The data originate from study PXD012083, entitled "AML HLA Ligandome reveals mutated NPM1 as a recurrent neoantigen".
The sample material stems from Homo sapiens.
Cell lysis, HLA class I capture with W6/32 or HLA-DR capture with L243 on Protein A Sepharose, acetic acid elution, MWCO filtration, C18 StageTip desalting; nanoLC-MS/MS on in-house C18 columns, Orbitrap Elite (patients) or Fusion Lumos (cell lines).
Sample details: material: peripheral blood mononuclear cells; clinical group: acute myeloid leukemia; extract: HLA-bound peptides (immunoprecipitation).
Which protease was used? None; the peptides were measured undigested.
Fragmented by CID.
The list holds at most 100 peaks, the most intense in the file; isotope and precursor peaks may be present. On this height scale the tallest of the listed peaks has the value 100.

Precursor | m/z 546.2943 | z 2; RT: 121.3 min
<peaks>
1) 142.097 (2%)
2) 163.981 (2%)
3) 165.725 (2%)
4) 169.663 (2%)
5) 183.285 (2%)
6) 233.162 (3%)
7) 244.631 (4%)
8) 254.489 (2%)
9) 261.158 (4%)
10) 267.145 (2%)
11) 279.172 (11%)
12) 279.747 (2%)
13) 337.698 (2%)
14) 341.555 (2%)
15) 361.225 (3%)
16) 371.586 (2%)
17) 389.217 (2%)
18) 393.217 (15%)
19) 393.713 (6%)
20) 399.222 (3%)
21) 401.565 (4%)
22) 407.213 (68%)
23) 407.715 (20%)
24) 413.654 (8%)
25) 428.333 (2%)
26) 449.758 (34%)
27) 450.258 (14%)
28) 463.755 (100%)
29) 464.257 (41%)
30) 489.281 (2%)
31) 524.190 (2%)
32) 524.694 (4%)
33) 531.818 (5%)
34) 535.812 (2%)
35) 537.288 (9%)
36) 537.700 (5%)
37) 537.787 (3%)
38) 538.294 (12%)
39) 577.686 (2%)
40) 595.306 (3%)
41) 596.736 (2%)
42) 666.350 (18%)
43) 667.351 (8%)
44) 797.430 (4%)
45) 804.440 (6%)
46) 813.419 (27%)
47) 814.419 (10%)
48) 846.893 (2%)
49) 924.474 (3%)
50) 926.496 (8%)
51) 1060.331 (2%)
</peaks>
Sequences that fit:
* MRHLGAFLF, very strong, 99%
Mods: none
Theoretical neutral mass: 1090.5746 Da
Precursor mass error: -0.5 ppm
Species: Homo sapiens
Measured neutral mass: 1090.574 Da
Residues whose order the peaks leave open: M1-R2, H3-L4, G5-A6
What each peak is: 279.172 (y2), 804.440 (y7), 538.294 (b4), 666.350 (b6), 813.419 (b7), 407.213 (b7^2), 926.496 (b8), 463.755 (b8^2), 261.158 (y2-H2O), 537.288 (p-H2O^2), 389.217 (int(LGAF)), 407.715 (b7^2 iso1), 464.257 (b8^2 iso1), 537.787 (p-H2O^2 iso1), 667.351 (b6 iso1), 814.419 (b7 iso1)